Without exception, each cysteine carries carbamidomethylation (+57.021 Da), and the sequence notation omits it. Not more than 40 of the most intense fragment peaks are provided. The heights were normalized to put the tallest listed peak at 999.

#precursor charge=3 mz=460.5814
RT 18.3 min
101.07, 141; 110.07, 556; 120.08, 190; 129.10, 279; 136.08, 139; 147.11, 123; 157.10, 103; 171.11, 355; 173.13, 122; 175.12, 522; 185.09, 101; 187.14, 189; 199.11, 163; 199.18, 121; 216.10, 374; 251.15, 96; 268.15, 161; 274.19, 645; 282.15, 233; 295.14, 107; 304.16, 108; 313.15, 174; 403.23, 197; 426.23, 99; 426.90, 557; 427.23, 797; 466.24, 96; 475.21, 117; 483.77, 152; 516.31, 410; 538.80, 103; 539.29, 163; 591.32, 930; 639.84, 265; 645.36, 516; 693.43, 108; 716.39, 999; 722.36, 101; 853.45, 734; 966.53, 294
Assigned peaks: 175.12 y1; 304.16 y2; 403.23 y3; 516.31 y4; 645.36 y5; 716.39 y6; 853.45 y7; 427.23 y7 2+; 966.53 y8; 483.77 y8 2+; 591.32 y10 2+; 639.84 y11 2+; 426.90 y11 3+; 199.11 b2; 539.29 y9-NH3 2+; 171.11 a2; 157.10 internal-PS-CO; 185.09 internal-PS; 216.10 internal-SQ; 251.15 internal-LH; 295.14 internal-PSQ-H2O; 313.15 internal-PSQ; 426.23 internal-PSQL; 466.24 internal-SQLH; 101.07 imm. Q; 110.07 imm. H
ID: TPSQLHAELVER
Confidence in the match: 0.99
Runners-up: nothing close
PTMs: none; Formula: C59H98N18O20; Calculated monoisotopic mass: 1378.7205 Da; Precursor mass error: +1.4 ppm; Explained intensity: 77%; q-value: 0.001; Residues the ladder does not order: S3-Q4

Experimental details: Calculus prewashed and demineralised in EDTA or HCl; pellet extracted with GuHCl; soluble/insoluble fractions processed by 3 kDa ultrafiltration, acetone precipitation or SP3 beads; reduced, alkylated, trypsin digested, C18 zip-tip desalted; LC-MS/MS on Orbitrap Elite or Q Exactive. The sample: organism: Homo sapiens; material: ancient dental calculus; protein fraction: insoluble (GuHCl). Proteolytic enzyme: trypsin.